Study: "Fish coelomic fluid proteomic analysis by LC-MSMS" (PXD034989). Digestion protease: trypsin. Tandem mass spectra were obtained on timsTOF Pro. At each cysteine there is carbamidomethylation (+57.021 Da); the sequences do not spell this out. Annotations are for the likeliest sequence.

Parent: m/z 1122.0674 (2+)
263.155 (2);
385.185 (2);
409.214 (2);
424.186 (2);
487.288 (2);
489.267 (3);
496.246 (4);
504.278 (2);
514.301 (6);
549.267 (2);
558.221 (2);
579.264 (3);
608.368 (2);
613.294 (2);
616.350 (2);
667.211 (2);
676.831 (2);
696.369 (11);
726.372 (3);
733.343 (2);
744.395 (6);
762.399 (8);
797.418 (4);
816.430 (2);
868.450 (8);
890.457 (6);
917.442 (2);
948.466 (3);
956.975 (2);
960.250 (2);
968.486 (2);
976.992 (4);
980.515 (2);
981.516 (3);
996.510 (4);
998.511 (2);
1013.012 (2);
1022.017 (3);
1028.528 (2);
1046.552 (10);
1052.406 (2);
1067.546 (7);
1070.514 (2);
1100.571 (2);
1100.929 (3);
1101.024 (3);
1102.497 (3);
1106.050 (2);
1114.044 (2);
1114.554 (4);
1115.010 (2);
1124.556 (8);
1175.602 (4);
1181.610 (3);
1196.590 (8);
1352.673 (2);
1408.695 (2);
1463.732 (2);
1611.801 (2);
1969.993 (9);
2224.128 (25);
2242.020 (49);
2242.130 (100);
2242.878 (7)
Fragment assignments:
2242.130 → parent+
696.369 → y6+
1046.552 → b10+
762.399 → b7+
1196.590 → y12+
868.450 → y8+
1067.546 → y11+
514.301 → b5-H2O+
744.395 → b7-H2O+
890.457 → b8+
996.510 → y10+
496.246 → y4+
797.418 → y7+
1175.602 → b11+
1028.528 → b10-H2O+
676.831 → y14++
1352.673 → y14+
409.214 → y3+
1463.732 → y15-NH3+
Call: AFLSLTEQGVEAGAATSLSFSR as its M+1 isotope
Posterior probability: 60%
Alternative assignments: AFLSLTEEGVEAGAATSLSFSR (30%)
Another sequence also explains some of the peaks.